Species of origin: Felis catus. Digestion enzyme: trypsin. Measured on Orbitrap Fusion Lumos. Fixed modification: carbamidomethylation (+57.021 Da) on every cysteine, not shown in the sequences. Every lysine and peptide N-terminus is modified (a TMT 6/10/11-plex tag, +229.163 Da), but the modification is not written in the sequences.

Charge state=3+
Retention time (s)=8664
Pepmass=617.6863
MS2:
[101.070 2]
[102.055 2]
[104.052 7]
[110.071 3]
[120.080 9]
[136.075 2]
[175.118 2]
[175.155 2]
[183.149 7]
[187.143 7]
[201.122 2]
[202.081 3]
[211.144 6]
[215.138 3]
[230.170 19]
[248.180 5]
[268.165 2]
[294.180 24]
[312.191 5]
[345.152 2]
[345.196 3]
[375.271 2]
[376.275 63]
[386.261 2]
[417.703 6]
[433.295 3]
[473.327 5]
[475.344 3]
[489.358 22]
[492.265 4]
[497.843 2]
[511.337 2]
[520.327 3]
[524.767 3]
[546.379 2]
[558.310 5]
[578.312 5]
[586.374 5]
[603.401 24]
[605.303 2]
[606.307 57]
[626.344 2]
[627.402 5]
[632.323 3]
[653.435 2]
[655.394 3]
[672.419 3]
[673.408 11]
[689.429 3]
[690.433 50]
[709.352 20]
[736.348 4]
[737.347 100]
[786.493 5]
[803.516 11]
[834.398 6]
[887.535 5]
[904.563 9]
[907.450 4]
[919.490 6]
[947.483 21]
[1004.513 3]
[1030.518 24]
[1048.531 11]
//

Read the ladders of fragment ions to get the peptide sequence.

The precursor sits at m/z 617.6863 with charge 3+, so the neutral mass is 1850.037 Da.

y series, read from the C-terminus, starting from water plus a proton (19.018):
y1 376.275: +357.257 = K(+229.16)
y2 489.358: +113.083 = L/I
y3 603.401: +114.043 = N
y4 690.433: +87.032 = S
y5 803.516: +113.083 = L/I
y6 904.563: +101.047 = T
Remaining mass between the last y ion and MH+: 946.48 = residues left unassigned

Beginning at a proton (1.007), read the b ions from the N-terminus:
b1 345.196: +344.189 = D with the terminal +229.16
b2 492.265: +147.069 = F
b3 606.307: +114.042 = N
b4 737.347: +131.040 = M
b5 834.398: +97.051 = P
b6 947.483: +113.085 = L/I
b7 1048.531: +101.048 = T

The peptide matched here is DFNMPLTISNLK; its mass is calculated as 1850.038 Da. The mass differences alone cannot distinguish L from I.

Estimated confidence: very strong
Assigned peaks: 104.052 [imm. M]; 120.080 [imm. F]; 183.149 [int(PL-CO)]; 187.143 [int(LT-CO)]; 201.122 [int(IS)]; 202.081 [int(SN)]; 211.144 [int(PL)]; 215.138 [int(LT)]; 230.170 [whole tag]; 294.180 [int(PLT-H2O)]; 312.191 [int(PLT)]; 345.196 [b(1)]; 376.275 [y(1)]; 489.358 [y(2)]; 492.265 [b(2)]; 578.312 [a(3)]; 586.374 [y(3)-NH3]; 603.401 [y(3)]; 606.307 [b(3)]; 672.419 [y(4)-H2O]; 673.408 [y(4)-NH3]; 690.433 [y(4)]; 709.352 [a(4)]; 737.347 [b(4)]; 786.493 [y(5)-NH3]; 803.516 [y(5)]; 834.398 [b(5)]; 887.535 [y(6)-NH3]; 904.563 [y(6)]; 919.490 [a(6)]; 947.483 [b(6)]; 1030.518 [b(7)-H2O]; 1048.531 [b(7)]